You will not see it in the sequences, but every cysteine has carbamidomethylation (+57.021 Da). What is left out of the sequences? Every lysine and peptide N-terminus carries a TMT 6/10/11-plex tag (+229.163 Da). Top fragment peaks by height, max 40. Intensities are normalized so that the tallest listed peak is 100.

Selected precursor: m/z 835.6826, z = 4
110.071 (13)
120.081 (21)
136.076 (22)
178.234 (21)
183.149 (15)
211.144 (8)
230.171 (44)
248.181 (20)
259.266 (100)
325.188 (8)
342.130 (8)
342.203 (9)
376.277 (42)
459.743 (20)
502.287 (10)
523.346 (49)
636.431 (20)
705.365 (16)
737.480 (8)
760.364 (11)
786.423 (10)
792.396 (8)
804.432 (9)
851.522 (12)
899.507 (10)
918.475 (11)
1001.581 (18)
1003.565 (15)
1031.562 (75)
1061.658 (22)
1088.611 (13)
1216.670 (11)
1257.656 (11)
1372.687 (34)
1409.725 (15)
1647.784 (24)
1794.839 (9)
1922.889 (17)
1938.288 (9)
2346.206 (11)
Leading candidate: SHHNVGGLPEDM[+15.9949]QFELIEPLNTLFK, 90%
Modifications: oxidation on M12
Elemental formula: C145[13C]8H237N35[15N]2O44S
Theoretical neutral mass: 3338.7375 Da
Protein: GMP synthase [glutamine-hydrolyzing] (guaA, P29727)
Residues: 345-369
Neutral mass: 3338.701 Da
Order not fixed by the main ion series: S1-N4, P9-E10, E15-E18, P19-L20
Fragment ions: 1031.56 is b8, 523.35 is y2, 230.17 is tag ion, 376.28 is y1, 1372.69 is b11, 1647.78 is b13, 1061.66 is y7, 120.08 is immonium F, 459.74 is b7^2, 636.43 is y3, 705.37 is b4, 1003.57 is a8, 183.15 is internal-LP-28, 110.07 is immonium H, 851.52 is y5, 918.48 is b7, 760.36 is b12^2, 1257.66 is b10, 786.42 is b5-18, 804.43 is b5, 1794.84 is b14, 342.13 is internal-PED, 211.14 is internal-LP, 737.48 is y4, 325.19 is internal-PLN

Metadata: The sample under study is from Bacillus subtilis PY79. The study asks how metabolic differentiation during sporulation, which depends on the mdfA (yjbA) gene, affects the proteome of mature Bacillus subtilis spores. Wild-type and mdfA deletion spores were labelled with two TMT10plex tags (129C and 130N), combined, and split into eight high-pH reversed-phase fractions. Sample details: strain: PY79; material: mature spores; extract: high pH reversed-phase peptide fraction; fraction: 4. The proteins had been digested by trypsin. MS/MS acquired on Orbitrap Fusion.